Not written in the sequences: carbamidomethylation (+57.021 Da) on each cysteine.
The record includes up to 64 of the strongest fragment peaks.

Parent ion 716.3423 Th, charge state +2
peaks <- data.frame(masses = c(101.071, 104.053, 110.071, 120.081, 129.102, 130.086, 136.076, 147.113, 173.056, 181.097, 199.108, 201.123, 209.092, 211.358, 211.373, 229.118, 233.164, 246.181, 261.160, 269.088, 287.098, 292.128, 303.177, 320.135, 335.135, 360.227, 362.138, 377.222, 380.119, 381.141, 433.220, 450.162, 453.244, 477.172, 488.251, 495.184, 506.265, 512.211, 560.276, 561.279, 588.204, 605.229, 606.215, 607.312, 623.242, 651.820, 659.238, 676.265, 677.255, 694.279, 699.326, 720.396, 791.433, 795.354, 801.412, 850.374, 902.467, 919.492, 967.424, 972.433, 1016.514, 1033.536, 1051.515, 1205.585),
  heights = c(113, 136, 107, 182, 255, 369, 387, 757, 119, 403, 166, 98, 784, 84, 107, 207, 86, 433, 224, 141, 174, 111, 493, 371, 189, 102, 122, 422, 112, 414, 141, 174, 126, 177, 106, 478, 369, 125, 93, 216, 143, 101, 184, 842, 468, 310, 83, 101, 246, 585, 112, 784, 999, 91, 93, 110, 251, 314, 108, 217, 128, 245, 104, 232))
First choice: EPGDNQALTEMVK
Certainty: 99%
Monoisotopic mass: 1430.6711 Da; Mass error: -0.8 ppm; Matched intensity: 64%; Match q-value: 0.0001; Protein match: Slr1103 protein (slr1103, P72747); Position in protein: 362-374; Neutral mass: 1430.670 Da
Assignments:
101.071: immonium Q
104.053: immonium M
129.102: y1-H2O+
130.086: y1-NH3+
147.113: y1+
173.056: int GD
199.108: a2+
209.092: b2-H2O+
246.181: y2+
287.098: int GDN
362.138: int TEM
377.222: y3+
381.141: b4-H2O+
488.251: y4-H2O+
495.184: b5-H2O+
506.265: y4+
512.211: int PGDNQ
607.312: y5+
623.242: b6-H2O+
651.820: y12++
694.279: b7-H2O+
720.396: y6+
791.433: y7+
902.467: y8-NH3+
919.492: y8+
1016.514: y9-NH3+
1033.536: y9+
1205.585: y11+

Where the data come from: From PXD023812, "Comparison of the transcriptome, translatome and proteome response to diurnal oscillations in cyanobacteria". Sample origin: Synechocystis sp. PCC 6803 substr. GT-I. Experimental condition: strain: PCC 6803 substrain GT-I; material: cells; medium: BG-11; setting: turbidostat photobioreactor, artificial day-night light regime, 7% CO2. Protein digestion was performed with trypsin. Spectra were recorded on Q Exactive HF using HCD fragmentation.